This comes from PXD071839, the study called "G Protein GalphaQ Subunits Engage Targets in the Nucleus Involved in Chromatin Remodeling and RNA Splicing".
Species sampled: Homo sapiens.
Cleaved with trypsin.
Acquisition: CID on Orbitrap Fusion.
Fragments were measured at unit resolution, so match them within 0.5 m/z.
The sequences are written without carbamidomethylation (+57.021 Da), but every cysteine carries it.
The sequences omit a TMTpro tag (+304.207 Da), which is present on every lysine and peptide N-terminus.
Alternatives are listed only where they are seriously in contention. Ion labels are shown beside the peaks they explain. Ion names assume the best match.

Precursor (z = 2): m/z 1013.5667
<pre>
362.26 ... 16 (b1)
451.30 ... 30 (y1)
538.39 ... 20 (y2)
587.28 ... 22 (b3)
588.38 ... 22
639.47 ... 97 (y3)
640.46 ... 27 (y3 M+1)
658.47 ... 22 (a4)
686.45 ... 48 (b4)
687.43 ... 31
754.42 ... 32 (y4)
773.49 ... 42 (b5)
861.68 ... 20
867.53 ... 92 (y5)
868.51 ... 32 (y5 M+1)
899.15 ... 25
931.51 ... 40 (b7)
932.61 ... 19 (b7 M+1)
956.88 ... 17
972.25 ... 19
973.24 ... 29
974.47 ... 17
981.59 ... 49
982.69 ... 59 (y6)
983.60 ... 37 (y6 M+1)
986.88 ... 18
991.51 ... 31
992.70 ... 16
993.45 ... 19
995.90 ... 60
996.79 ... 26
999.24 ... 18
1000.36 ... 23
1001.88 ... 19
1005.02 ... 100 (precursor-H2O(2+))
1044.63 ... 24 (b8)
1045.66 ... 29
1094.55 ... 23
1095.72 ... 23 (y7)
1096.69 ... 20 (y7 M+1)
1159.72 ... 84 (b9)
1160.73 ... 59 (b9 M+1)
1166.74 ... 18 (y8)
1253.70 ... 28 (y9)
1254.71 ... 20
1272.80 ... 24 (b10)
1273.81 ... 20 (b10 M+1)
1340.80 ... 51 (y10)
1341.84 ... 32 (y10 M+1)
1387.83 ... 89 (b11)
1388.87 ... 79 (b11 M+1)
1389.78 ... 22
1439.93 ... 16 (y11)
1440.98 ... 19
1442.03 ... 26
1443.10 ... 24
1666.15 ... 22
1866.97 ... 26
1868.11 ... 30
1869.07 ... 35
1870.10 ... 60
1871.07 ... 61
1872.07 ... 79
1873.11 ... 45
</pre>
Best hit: GPQVSSALN(+0.98)LDTSK 98%
Calculated monoisotopic mass: 2025.1239 Da
Error: -2.5 ppm
Intensity explained: 57%
Organism: Homo sapiens
Observed mass: 2025.119 Da
Stretches of unproven order: P2-Q3